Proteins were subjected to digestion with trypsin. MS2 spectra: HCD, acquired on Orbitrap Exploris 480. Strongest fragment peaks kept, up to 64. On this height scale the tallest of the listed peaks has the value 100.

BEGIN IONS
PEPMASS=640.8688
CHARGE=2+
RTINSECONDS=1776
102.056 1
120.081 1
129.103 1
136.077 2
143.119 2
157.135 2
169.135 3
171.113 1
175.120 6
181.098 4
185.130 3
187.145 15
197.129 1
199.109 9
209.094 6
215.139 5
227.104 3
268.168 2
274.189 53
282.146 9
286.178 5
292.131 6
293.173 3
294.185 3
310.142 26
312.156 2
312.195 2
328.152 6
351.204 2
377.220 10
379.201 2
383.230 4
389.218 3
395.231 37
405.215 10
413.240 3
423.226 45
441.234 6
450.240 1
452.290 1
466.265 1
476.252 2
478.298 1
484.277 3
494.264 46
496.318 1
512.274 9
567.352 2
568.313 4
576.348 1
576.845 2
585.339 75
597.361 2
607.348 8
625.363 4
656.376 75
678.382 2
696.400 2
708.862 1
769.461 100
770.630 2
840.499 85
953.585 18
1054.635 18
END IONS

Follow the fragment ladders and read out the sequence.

The precursor sits at m/z 640.8688 with charge 2+, so the neutral mass is 1279.723 Da.

y ladder (C-terminus first), start = water + proton (19.018):
y1 175.120: +156.102 = R
y2 274.189: +99.069 = V
y3 389.218: +115.029 = D
y5 585.339: +196.121 = maybe P + V; order not shown
y6 656.376: +71.037 = A
y7 769.461: +113.085 = L/I
y8 840.499: +71.038 = A
y9 953.585: +113.086 = L/I
y10 1054.635: +101.050 = T
From the final y ion to the full peptide (MH+): 226.10 = maybe E + P; order not shown

b ions read from the N-terminal end; the starting point is a proton (1.007):
b2 227.104: +226.097 = maybe E + P; order not shown
b3 328.152: +101.048 = T
b4 441.234: +113.082 = L/I
b5 512.274: +71.040 = A
b6 625.363: +113.089 = L/I
b7 696.400: +71.037 = A

Sequence with mass gaps: {226.097}TLALA{196.121}DVR. L stands for leucine or isoleucine, which have the same mass.

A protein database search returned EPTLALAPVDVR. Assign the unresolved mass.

226.097 = EP (calculated 226.095)
196.121 = PV (calculated 196.121)
The peptide's calculated mass is 1279.714 Da.

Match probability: 99%
Explained peaks: 175.120 y1; 274.189 y2; 389.218 y3; 585.339 y5; 656.376 y6; 769.461 y7; 840.499 y8; 953.585 y9; 1054.635 y10; 576.348 y11++; 227.104 b2; 328.152 b3; 441.234 b4; 512.274 b5; 625.363 b6; 696.400 b7; 568.313 y5-NH3; 209.094 b2-H2O; 310.142 b3-H2O; 423.226 b4-H2O; 494.264 b5-H2O; 607.348 b6-H2O; 678.382 b7-H2O; 102.056 a1; 199.109 a2; 413.240 a4; 484.277 a5; 597.361 a6; 157.135 int LA-CO; 169.135 int PV-CO; 185.130 int LA; 187.145 int TL-CO; 197.129 int PV; 215.139 int TL; 268.168 int APV; 286.178 int TLA; 294.185 int PTL-H2O; 312.156 int PVD; 312.195 int PTL; 383.230 int PTLA; 496.318 int PTLAL; 567.352 int PTLALA; 576.845 y11++ isotope